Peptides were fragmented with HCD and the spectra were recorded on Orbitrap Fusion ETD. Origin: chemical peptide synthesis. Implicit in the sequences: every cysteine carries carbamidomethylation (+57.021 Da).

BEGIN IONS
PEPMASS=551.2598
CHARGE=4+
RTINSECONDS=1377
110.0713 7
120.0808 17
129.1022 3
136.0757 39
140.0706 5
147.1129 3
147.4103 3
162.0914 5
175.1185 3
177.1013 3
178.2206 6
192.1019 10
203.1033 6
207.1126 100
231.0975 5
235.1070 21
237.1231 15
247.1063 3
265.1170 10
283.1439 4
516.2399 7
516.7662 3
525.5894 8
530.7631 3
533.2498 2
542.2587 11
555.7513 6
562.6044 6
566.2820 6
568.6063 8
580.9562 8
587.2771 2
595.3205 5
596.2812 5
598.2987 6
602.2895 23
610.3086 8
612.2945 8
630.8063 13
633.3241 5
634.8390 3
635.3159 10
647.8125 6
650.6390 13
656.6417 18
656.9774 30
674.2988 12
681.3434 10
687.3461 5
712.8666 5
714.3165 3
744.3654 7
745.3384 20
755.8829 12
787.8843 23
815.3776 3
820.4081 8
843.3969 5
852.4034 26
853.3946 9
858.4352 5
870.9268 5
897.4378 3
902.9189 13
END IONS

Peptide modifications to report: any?
Yes, the peptide has oxidation on M18.

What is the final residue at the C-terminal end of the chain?
R, arginine.

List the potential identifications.
SFYTESNLHQHLASAGHM(ox)R
ID confidence: 99%

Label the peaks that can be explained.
{"Imm-H": 110.0713, "Imm-F": 120.0808, "Imm-Y": 136.0757, "y1": 175.1185, "int TE-CO": 203.1033, "a2": 207.1126, "int TE": 231.0975, "b2": 235.1070, "int YT-CO": 237.1231, "int YT-H2O": 247.1063, "int YT": 265.1170, "y4": 516.2399, "y14+++": 525.5894, "y15+++": 568.6063, "y5": 587.2771, "y16+++": 602.2895, "y6-CH4SO": 610.3086, "y11++": 630.8063, "y17+++": 656.6417, "y17+++ M+1": 656.9774, "y6": 674.2988, "y7-CH4SO": 681.3434, "y12++": 687.3461, "y13++": 744.3654, "y7": 745.3384, "y14-CH4SO++": 755.8829, "y14++": 787.8843, "y15-CH4SO++": 820.4081, "y15-H2O++": 843.3969, "y15++": 852.4034, "y8": 858.4352, "y16-CH4SO++": 870.9268, "y16++": 902.9189}

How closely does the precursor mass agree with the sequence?
Expected m/z 551.2591; deviation +1.3 ppm.

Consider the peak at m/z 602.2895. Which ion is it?
That peak, m/z 602.2895, is y16+++: the last 16 residues (TESNLHQHLASAGHMR), charge 3+.